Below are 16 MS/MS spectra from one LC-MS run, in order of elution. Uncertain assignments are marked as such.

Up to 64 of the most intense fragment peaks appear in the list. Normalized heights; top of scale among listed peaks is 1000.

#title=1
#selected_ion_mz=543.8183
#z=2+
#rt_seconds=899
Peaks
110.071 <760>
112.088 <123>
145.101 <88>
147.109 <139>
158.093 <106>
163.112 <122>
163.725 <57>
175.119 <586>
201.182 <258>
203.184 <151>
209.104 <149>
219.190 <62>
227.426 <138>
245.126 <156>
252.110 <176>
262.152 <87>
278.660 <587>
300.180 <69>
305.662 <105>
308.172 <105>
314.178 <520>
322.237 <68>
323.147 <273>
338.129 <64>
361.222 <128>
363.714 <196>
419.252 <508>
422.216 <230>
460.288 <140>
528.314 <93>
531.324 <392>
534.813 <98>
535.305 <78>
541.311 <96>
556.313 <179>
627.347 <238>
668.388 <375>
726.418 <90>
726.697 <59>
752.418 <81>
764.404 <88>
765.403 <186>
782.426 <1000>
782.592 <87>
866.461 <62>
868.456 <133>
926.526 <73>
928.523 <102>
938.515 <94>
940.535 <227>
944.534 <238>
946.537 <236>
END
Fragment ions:
175.119 → y1
262.152 → y2
361.222 → y3
460.288 → y4
531.324 → y5
668.388 → y6
419.252 → b1
556.313 → b2
627.347 → b3
726.418 → b4
363.714 → b4^2+
158.093 → y1-NH3
245.126 → y2-NH3
528.314 → a2
534.813 → parent-H2O^2+
535.305 → parent-NH3^2+
209.104 → int HA
308.172 → int HAV
110.071 → imm H
112.088 → imm R-NH3
Peptide call: [iTRAQ8plex]-NHAVVSR
Estimated confidence: near certain

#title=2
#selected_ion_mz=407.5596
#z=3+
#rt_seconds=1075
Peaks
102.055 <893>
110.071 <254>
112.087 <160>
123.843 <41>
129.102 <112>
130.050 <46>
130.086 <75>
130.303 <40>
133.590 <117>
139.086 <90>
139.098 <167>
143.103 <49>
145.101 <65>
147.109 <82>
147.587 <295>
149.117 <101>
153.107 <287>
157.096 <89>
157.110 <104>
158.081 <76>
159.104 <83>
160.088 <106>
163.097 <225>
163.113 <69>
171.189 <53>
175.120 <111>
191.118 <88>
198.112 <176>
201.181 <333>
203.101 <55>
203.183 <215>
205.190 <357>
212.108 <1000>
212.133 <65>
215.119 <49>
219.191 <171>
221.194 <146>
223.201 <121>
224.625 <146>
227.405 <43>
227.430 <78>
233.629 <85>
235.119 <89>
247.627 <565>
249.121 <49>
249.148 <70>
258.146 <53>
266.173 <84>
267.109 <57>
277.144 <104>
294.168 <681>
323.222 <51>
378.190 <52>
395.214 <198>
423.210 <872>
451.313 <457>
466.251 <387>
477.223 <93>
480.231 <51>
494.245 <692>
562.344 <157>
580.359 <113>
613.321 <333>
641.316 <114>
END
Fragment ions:
580.359 → y2
294.168 → b2
147.587 → b2^2+
423.210 → b3
212.108 → b3^2+
494.245 → b4
247.627 → b4^2+
641.316 → b5
562.344 → y2-H2O
277.144 → b2-NH3
203.101 → b3-H2O^2+
477.223 → b4-NH3
266.173 → a2
395.214 → a3
466.251 → a4
613.321 → a5
267.109 → int HE
102.055 → imm E
110.071 → imm H
112.087 → imm R-NH3
Peptide call: RHEAFEK[iTRAQ8plex]
Estimated confidence: very likely

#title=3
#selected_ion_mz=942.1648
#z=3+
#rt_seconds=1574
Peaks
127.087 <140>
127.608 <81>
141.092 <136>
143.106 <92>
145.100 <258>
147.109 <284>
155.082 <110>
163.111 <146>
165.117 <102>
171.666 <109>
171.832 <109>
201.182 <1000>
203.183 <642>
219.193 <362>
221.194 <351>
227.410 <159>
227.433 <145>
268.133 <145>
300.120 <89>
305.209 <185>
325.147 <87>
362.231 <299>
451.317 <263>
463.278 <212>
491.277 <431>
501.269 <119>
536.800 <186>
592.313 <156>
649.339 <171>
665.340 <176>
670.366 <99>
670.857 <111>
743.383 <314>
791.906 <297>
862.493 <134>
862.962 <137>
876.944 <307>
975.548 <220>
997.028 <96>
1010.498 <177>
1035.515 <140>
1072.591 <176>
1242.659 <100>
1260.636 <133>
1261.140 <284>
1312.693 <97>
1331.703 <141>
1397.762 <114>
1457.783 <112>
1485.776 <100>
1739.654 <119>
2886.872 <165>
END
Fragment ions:
451.317 → y1
862.493 → y6
975.548 → y7
1072.591 → y8
536.800 → y8^2+
1242.659 → y10
670.366 → y11^2+
362.231 → b1
491.277 → b2
592.313 → b3
649.339 → b4
665.340 → b11^2+
1485.776 → b13
743.383 → b13^2+
791.906 → b14^2+
876.944 → b16^2+
1010.498 → b19^2+
463.278 → a2
300.120 → int P[Oxidation]GE
Peptide call: [iTRAQ8plex]-GETGPAGRP[Oxidation]GEVGPP[Oxidation]GPP[Oxidation]GPAGEK[iTRAQ8plex]
Estimated confidence: likely

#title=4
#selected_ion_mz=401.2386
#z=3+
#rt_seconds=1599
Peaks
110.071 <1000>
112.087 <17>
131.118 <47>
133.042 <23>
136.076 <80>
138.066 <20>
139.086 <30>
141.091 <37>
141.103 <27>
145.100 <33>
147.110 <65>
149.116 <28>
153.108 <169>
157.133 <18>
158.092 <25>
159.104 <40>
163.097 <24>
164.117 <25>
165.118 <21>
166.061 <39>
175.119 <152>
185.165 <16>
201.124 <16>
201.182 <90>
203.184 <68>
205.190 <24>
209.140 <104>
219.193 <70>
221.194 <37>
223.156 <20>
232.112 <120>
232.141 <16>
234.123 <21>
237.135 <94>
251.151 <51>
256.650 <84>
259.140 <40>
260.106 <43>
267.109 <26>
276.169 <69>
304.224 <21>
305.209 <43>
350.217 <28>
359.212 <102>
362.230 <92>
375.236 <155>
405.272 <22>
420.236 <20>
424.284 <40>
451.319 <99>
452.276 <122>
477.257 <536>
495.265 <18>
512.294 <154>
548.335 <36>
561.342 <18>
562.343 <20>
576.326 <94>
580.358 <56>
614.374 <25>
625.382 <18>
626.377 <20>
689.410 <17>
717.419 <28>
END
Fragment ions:
175.119 → y1
276.169 → y2
375.236 → y3
512.294 → y4
256.650 → y4^2+
625.382 → y5
420.236 → y7^2+
362.230 → b1
477.257 → b2
576.326 → b3
689.410 → b4
158.092 → y1-NH3
259.140 → y2-NH3
495.265 → y4-NH3
548.335 → a3
201.124 → int VT
209.140 → int HV-CO
223.156 → int IH-CO
237.135 → int HV
251.151 → int IH
350.217 → int VIH
110.071 → imm H
112.087 → imm R-NH3
Peptide call: [iTRAQ8plex]-GDVIHVTR isolated at M+1
Estimated confidence: near certain

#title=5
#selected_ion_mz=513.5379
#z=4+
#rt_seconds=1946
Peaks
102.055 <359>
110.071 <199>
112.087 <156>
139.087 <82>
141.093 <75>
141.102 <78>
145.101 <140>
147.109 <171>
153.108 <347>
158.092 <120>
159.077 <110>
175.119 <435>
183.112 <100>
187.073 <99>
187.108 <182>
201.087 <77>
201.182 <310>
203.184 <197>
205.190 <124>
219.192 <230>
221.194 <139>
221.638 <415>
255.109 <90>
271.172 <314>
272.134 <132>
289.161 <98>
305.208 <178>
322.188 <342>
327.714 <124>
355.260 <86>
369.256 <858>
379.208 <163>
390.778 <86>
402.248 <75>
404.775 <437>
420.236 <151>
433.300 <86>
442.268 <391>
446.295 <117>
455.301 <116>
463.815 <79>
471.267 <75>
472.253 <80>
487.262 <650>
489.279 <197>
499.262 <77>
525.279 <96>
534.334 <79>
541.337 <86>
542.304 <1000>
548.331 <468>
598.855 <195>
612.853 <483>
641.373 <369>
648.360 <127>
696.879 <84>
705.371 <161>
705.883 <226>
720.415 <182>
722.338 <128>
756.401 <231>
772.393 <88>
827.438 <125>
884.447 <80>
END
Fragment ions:
175.119 → y1
289.161 → y2
402.248 → y3
471.267 → y4
542.304 → y5
641.373 → y6
756.401 → y7
827.438 → y8
369.256 → b1^2+
404.775 → b2^2+
455.301 → b3^2+
548.331 → b5^2+
612.853 → b6^2+
705.883 → b8^2+
158.092 → y1-NH3
272.134 → y2-NH3
525.279 → y5-NH3
446.295 → b3-H2O^2+
696.879 → b8-H2O^2+
159.077 → int DA-CO
183.112 → int S[Dehydrated]L
187.073 → int DA
201.087 → int AE
102.055 → imm E
112.087 → imm R-NH3
Peptide call: [iTRAQ8plex]-K[iTRAQ8plex]ATDAEADVAS[Dehydrated]LNR
Estimated confidence: likely

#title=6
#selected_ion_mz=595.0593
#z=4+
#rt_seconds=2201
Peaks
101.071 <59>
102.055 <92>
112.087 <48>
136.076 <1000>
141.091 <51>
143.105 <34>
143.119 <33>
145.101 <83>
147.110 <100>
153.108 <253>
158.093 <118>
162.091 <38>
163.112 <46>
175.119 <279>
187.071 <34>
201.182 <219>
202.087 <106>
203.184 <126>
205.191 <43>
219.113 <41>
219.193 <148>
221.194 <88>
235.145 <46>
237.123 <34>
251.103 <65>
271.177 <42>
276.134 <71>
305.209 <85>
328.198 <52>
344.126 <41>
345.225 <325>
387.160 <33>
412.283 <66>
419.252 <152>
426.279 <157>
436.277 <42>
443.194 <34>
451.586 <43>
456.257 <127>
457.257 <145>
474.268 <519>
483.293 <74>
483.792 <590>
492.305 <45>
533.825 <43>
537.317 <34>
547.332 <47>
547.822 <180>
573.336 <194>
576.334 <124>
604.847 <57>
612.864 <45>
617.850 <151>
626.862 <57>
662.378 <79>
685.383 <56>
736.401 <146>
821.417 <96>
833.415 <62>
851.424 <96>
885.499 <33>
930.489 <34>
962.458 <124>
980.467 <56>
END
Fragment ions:
175.119 → y1
345.225 → y3
474.268 → y4
573.336 → y5
736.401 → y6
851.424 → y7
980.467 → y8
419.252 → b1
426.279 → b2^2+
483.792 → b3^2+
547.822 → b4^2+
576.334 → b5^2+
617.850 → b6^2+
821.417 → b9^2+
158.093 → y1-NH3
271.177 → y2-NH3
328.198 → y3-NH3
456.257 → y4-H2O
833.415 → y7-H2O
962.458 → y8-H2O
187.071 → int EG
101.071 → imm Q
102.055 → imm E
112.087 → imm R-NH3
136.076 → imm Y
Peptide call: [iTRAQ8plex]-NK[iTRAQ8plex]DQGT[Dehydrated]YEDYVEGLR
Estimated confidence: likely

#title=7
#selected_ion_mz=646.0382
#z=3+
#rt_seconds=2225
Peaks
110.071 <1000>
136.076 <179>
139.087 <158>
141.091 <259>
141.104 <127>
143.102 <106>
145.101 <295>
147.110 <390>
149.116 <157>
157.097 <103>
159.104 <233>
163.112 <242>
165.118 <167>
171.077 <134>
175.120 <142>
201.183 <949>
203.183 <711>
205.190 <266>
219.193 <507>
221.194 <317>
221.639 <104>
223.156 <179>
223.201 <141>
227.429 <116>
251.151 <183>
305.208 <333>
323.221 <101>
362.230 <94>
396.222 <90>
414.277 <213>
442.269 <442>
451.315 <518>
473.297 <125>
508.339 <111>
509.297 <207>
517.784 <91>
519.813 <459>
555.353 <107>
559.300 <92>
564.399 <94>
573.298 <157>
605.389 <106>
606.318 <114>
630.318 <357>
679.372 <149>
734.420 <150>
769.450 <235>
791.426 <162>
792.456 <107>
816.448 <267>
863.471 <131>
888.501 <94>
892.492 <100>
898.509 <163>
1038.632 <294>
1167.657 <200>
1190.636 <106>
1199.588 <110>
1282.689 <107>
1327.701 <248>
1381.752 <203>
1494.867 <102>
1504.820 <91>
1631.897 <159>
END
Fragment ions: none
Peptide call: none found

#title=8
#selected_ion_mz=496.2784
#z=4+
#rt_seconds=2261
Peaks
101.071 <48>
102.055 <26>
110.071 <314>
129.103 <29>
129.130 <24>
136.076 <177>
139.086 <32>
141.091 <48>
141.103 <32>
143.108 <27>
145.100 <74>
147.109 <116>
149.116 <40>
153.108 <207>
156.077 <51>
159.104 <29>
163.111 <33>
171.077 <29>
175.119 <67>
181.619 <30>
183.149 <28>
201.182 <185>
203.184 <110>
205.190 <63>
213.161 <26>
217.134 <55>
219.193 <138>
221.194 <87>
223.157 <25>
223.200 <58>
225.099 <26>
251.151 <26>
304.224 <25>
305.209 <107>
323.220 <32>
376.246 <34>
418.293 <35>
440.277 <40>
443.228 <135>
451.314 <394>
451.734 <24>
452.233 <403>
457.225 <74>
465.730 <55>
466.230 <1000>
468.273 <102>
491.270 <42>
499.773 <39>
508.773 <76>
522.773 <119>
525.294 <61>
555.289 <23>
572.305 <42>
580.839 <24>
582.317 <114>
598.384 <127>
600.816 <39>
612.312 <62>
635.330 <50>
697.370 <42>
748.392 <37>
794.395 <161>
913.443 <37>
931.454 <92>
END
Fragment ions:
451.314 → y1
598.384 → y2
468.273 → b1
525.294 → b2
582.317 → b3
794.395 → b5
931.454 → b6
466.230 → b6^2+
522.773 → b7^2+
572.305 → b8^2+
600.816 → b9^2+
913.443 → b6-H2O
457.225 → b6-H2O^2+
635.330 → b10-H2O^2+
440.277 → a1
251.151 → int HI
110.071 → imm H
136.076 → imm Y
305.209 → intact tag
Peptide call: [iTRAQ8plex]-YGGPN[Deamidated]HIVGSPFK[iTRAQ8plex]
Estimated confidence: near certain

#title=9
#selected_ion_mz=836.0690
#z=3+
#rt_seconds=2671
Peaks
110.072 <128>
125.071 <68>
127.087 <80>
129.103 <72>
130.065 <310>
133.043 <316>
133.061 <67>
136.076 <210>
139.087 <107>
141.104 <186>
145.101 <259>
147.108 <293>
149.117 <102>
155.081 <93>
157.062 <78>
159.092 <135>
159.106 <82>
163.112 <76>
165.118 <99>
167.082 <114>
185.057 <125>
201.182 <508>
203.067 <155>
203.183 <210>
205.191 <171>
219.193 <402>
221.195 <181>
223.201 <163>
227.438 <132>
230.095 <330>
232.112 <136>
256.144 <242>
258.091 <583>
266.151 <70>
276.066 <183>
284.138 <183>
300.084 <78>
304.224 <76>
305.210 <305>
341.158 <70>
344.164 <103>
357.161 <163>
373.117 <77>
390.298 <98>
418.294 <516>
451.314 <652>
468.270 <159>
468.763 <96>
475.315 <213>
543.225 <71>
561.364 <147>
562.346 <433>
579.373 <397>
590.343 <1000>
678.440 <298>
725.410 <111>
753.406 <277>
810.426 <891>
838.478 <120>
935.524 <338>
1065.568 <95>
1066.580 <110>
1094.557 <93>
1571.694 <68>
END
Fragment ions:
451.314 → y1
579.373 → y2
678.440 → y3
838.478 → y4
935.524 → y5
468.270 → y5^2+
418.294 → b1
475.315 → b2
590.343 → b3
753.406 → b4
810.426 → b5
561.364 → y2-H2O
390.298 → a1
562.346 → a3
725.410 → a4
127.087 → int GP-CO
155.081 → int GP
185.057 → int SD-H2O
203.067 → int SD
230.095 → int PC[Carbamidomethyl]-CO
256.144 → int PW-CO
258.091 → int PC[Carbamidomethyl]
276.066 → int DC[Carbamidomethyl]
284.138 → int PW
341.158 → int GPW
373.117 → int C[Carbamidomethyl]DP
133.043 → imm C(cam)
136.076 → imm Y
159.092 → imm W
305.210 → intact tag
Peptide call: [iTRAQ8plex]-LGDYGPWSDC[Carbamidomethyl]DPC[Carbamidomethyl]VQK[iTRAQ8plex] isolated at M+1
Estimated confidence: near certain

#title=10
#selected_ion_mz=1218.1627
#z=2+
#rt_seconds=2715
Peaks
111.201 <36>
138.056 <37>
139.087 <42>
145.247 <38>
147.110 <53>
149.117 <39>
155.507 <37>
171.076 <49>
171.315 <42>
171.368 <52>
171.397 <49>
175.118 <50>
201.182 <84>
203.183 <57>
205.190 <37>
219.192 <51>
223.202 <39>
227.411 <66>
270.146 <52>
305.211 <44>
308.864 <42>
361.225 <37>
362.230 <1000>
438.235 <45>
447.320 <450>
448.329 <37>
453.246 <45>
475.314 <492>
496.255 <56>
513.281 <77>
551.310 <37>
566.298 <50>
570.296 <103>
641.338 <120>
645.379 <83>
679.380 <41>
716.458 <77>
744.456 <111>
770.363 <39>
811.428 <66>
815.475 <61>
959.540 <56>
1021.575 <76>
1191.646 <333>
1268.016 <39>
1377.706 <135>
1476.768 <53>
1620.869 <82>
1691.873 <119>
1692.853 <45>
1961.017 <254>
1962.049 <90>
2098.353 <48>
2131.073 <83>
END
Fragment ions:
175.118 → y1
513.281 → y5
570.296 → y6
641.338 → y7
811.428 → y9
1021.575 → y11
1191.646 → y13
1377.706 → y15
1476.768 → y16
1691.873 → y19
1961.017 → y22
362.230 → b1
475.314 → b2
645.379 → b4
744.456 → b5
959.540 → b8
496.255 → y5-NH3
447.320 → a2
716.458 → a5
171.076 → int P[Oxidation]G
270.146 → int P[Oxidation]GV
438.235 → int P[Oxidation]GPLG
305.211 → intact tag
Peptide call: [iTRAQ8plex]-GLP[Oxidation]GVAGSVGEP[Oxidation]GPLGIAGPP[Oxidation]GAR
Estimated confidence: likely

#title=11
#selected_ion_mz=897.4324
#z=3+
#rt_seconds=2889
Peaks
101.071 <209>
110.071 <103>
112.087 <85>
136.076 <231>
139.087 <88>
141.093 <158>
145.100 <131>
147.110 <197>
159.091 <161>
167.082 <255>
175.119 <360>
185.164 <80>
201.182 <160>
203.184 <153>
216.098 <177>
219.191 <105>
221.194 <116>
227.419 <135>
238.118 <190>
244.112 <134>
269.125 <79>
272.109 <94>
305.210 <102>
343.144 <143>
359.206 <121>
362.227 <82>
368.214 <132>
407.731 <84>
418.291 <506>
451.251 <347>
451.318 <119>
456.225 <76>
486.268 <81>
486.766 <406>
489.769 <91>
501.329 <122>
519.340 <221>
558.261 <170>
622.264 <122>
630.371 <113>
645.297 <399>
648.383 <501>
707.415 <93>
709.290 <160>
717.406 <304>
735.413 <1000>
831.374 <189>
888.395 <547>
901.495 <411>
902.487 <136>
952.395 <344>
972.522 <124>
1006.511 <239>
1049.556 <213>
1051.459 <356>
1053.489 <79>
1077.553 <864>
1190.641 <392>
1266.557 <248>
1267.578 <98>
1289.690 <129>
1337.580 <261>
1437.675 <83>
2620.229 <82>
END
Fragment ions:
175.119 → y1
622.264 → y5
709.290 → y6
952.395 → y8
418.291 → b1
519.340 → b2
648.383 → b3
735.413 → b4
1006.511 → b6
1077.553 → b7
1190.641 → b8
1289.690 → b9
558.261 → y5-CH4SO
831.374 → y7-CH4SO
888.395 → y8-CH4SO
1051.459 → y9-CH4SO
1337.580 → y12-CH4SO
501.329 → b2-H2O
630.371 → b3-H2O
717.406 → b4-H2O
1049.556 → a7
216.098 → int SQ
343.144 → int PC[Propionamide]A
456.225 → int PC[Propionamide]AL
101.071 → imm Q
112.087 → imm R-NH3
136.076 → imm Y
159.091 → imm W
305.210 → intact tag
Peptide call: [iTRAQ8plex]-LTESPC[Propionamide]ALVASQYGWSGNM[Oxidation]ER
Estimated confidence: likely

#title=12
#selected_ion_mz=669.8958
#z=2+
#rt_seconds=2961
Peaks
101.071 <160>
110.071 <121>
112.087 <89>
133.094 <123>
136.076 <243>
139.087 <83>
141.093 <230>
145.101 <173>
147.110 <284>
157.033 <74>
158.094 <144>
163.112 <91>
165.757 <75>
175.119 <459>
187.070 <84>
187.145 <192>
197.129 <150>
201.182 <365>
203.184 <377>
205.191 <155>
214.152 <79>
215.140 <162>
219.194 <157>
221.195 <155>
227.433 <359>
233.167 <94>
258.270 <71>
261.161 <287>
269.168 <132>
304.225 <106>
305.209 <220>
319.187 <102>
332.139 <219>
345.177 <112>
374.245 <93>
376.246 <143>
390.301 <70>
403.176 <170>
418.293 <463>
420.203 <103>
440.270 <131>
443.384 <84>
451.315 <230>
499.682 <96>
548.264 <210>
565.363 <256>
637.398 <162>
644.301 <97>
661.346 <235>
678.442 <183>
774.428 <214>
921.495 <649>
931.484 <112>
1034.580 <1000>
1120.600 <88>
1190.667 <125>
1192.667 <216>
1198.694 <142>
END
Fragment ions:
175.119 → y1
420.203 → y3
548.264 → y4
661.346 → y5
774.428 → y6
921.495 → y7
418.293 → b1
565.363 → b2
678.442 → b3
158.094 → y1-NH3
332.139 → y2-NH3
403.176 → y3-NH3
390.301 → a1
374.245 → int FII
101.071 → imm Q
112.087 → imm R-NH3
Peptide call: [iTRAQ8plex]-IFIIQAC[Propionamide]R
Estimated confidence: toss-up
Alternatives: [iTRAQ8plex]-IFLLQAC[Propionamide]R [long shot]; [iTRAQ8plex]-LFIIQAC[Propionamide]R [long shot]
Leucine and isoleucine cannot be told apart here.

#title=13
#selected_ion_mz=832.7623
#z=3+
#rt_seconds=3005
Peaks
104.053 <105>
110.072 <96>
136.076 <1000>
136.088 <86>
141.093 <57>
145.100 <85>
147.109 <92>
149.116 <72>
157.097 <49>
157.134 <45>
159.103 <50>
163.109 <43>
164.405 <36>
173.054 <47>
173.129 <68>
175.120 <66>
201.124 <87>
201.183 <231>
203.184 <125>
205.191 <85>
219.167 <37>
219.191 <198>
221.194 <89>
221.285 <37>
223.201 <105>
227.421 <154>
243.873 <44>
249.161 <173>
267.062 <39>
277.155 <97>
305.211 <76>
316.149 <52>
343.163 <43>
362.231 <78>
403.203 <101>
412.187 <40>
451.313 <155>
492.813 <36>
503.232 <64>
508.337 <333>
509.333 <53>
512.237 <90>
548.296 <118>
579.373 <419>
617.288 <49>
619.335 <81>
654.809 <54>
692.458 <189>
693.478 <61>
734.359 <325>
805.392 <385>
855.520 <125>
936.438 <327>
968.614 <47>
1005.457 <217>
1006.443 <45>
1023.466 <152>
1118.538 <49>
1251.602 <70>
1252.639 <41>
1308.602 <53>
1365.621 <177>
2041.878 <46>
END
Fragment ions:
451.313 → y1
508.337 → y2
579.373 → y3
692.458 → y4
855.520 → y5
968.614 → y6
362.231 → b1
548.296 → b2
619.335 → b3
734.359 → b4
805.392 → b5
936.438 → b6
1023.466 → b7
1308.602 → b10
1365.621 → b11
1005.457 → b7-H2O
1118.538 → b8-H2O
173.054 → int DG
173.129 → int SL-CO
201.124 → int SL
249.161 → int YL-CO
277.155 → int YL
316.149 → int SLD
343.163 → int LDGG
104.053 → imm M
136.076 → imm Y
305.211 → intact tag
Peptide call: [iTRAQ8plex]-GE[Carbamidomethyl]ADAMSLDGGYLYIAGK[iTRAQ8plex]
Estimated confidence: very likely

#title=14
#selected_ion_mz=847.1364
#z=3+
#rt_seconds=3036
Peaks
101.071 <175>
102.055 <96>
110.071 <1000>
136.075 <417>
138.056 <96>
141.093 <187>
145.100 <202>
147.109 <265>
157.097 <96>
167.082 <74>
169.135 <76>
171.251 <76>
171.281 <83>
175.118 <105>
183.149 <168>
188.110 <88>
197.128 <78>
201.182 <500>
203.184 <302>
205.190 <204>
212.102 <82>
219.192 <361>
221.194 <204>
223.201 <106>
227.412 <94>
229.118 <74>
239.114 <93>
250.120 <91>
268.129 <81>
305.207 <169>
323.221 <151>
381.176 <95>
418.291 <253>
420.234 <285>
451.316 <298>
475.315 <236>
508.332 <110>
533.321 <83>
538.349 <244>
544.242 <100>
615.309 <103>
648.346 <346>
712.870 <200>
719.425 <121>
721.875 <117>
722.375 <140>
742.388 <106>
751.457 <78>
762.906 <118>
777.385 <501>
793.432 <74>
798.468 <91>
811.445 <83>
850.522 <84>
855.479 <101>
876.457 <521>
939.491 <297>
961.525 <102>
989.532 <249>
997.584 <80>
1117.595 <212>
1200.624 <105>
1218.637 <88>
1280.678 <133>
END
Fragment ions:
451.316 → y1
538.349 → y2
751.457 → y4
850.522 → y5
997.584 → y6
420.234 → b1
533.321 → b2
648.346 → b3
777.385 → b4
876.457 → b5
989.532 → b6
1117.595 → b7
1218.637 → b8
721.875 → b10^2+
1200.624 → b8-H2O
712.870 → b10-H2O^2+
101.071 → imm Q
102.055 → imm E
110.071 → imm H
722.375 → b10^2+ 13C
Peptide call: [iTRAQ8plex]-DLDEVLQTHSVFVNVSK[iTRAQ8plex] isolated at M+1
Estimated confidence: near certain

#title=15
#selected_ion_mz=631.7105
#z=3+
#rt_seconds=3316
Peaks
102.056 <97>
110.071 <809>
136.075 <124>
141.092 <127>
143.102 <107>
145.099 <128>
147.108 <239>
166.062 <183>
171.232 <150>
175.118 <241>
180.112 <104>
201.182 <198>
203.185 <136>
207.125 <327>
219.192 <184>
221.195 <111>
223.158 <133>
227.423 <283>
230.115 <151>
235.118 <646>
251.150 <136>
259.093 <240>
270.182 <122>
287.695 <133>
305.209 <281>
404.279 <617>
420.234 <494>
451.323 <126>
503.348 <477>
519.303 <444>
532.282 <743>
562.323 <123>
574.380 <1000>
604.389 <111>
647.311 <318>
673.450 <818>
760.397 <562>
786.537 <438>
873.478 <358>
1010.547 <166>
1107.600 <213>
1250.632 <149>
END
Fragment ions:
175.118 → y1
532.282 → y6
647.311 → y7
760.397 → y8
873.478 → y9
1010.547 → y10
1107.600 → y11
404.279 → b1
503.348 → b2
574.380 → b3
673.450 → b4
786.537 → b5
207.125 → int PH-CO
235.118 → int PH
251.150 → int HI
270.182 → int VAV
110.071 → imm H
305.209 → intact tag
Peptide call: [iTRAQ8plex]-VVAVLPHILDTGAAGR
Estimated confidence: near certain

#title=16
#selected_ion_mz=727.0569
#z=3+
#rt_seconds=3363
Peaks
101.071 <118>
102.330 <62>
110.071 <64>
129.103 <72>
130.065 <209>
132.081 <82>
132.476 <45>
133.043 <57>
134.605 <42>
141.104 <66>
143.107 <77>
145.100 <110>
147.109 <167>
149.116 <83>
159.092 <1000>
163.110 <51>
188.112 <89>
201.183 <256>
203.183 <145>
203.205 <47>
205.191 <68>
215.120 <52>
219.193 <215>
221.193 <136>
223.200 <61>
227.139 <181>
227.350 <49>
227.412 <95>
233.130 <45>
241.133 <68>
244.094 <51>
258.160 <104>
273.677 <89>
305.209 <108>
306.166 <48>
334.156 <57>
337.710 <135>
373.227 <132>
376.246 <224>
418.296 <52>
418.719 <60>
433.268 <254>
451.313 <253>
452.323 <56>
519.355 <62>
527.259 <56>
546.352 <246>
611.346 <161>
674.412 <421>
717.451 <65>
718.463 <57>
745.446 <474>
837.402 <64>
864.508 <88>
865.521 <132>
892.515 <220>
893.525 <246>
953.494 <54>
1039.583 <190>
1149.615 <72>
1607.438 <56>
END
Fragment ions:
451.313 → y1
611.346 → y2
953.494 → y5
376.246 → b1
433.268 → b2
546.352 → b3
674.412 → b4
745.446 → b5
892.515 → b6
1039.583 → b7
837.402 → y4-NH3
717.451 → a5
334.156 → int FW
101.071 → imm Q
133.043 → imm C(cam)
159.092 → imm W
305.209 → intact tag
893.525 → b6 13C
Peptide call: [iTRAQ8plex]-AGLQAFFWVQDC[Carbamidomethyl]K[iTRAQ8plex] isolated at M+1
Estimated confidence: near certain

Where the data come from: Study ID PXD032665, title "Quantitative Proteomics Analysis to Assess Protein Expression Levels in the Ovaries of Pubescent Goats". Species of origin: Capra hircus. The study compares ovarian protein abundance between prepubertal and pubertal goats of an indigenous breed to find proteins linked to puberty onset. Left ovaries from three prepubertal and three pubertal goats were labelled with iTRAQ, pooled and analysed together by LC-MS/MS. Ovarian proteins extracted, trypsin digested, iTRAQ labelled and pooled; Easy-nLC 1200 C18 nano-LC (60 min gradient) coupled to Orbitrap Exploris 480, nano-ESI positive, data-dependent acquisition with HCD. Experimental condition: strain: Anhui white goat; material: ovary; itraq mix: prepubertal and pubertal ovaries. The protease used was trypsin.